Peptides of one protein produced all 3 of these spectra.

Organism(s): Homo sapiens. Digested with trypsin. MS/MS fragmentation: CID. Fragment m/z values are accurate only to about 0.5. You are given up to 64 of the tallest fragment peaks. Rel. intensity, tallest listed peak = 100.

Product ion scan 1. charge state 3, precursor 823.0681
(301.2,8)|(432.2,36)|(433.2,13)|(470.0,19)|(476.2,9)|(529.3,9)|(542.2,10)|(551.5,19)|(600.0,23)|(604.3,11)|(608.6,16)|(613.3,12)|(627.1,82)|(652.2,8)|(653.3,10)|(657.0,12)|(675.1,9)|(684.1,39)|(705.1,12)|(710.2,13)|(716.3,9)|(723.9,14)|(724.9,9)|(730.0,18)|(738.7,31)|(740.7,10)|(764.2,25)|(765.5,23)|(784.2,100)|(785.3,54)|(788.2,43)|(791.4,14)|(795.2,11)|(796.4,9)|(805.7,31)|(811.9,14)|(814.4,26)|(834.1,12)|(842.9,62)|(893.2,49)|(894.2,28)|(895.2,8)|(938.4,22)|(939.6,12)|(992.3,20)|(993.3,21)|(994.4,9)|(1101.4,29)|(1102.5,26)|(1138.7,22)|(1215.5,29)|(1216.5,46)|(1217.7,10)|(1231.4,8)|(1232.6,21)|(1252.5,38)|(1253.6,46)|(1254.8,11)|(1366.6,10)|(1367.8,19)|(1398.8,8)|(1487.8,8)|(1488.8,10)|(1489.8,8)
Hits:
1) [TMT6plex]-QLAAGNPGYNPYVEC[Carbamidomethyl]QDSVR (prob. 99%)
Fragment assignments: y4 476.2, b3 542.2, y5 604.3, b4 613.3, y10^2 627.1, b5-H2O 652.2, b5-NH3 653.3, b11^2 657.0, y11^2 684.1, b12^2 738.7, y6 764.2, y12^2 765.5, b6 784.2, b6 iso1 785.3, b13^2 788.2, y7 893.2, y7 iso1 894.2, b8 938.4, y8 992.3, b9 1101.4, b10 1215.5, y10 1252.5, y11 1366.6

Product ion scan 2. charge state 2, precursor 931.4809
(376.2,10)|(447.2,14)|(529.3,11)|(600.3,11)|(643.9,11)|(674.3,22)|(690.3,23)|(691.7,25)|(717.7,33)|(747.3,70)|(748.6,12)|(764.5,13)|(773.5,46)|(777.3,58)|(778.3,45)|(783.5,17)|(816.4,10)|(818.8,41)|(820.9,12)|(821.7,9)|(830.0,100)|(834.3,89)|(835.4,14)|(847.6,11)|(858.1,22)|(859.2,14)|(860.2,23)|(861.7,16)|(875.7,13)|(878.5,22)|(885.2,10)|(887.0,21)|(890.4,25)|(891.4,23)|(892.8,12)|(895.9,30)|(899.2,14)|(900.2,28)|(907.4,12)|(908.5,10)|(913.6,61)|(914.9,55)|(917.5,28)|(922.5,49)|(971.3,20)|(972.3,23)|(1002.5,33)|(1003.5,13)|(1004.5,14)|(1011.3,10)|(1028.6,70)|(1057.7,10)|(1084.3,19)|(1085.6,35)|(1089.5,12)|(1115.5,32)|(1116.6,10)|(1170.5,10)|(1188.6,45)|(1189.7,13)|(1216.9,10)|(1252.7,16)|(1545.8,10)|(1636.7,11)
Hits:
1) [TMT6plex]-IADAFSPASVDNQLNA (prob. 99%)
Fragment assignments: b3 529.3, b4 600.3, y6 674.3, b5 747.3, y7 773.5, b6-H2O 816.4, b6 834.3, b6 iso1 835.4, y8 860.2, precursor-H2O^2 922.5, b8 1002.5, b8 iso1 1003.5, y10 1028.6, b9 1089.5, y11 1115.5, y11 iso1 1116.6, b10-H2O 1170.5, b10 1188.6, b10 iso1 1189.7, b13 1545.8

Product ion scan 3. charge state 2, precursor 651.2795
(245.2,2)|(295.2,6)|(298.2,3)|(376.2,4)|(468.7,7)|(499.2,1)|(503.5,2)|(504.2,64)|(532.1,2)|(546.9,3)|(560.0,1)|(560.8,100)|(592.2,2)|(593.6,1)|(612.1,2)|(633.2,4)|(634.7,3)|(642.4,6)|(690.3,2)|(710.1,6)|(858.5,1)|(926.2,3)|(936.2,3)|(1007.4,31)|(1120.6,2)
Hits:
1) [TMT6plex]-C[Carbamidomethyl]C[Carbamidomethyl]C[Carbamidomethyl]PEALY (prob. 99%)
Fragment assignments: y2 295.2, y5 592.2, precursor-H2O^2 642.4, b3 710.1, b5 936.2, b6 1007.4

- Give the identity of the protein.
  Lipolysis-stimulated lipoprotein receptor (LSR, Q86X29).

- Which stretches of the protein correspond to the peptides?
  IADAFSPASVDNQLNA (136-151), QLAAGNPGYNPYVECQDSVR (152-171), CCCPEALY (302-309).

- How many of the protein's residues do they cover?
  Residues covered: 44; residues in the protein: 649; coverage: 7%.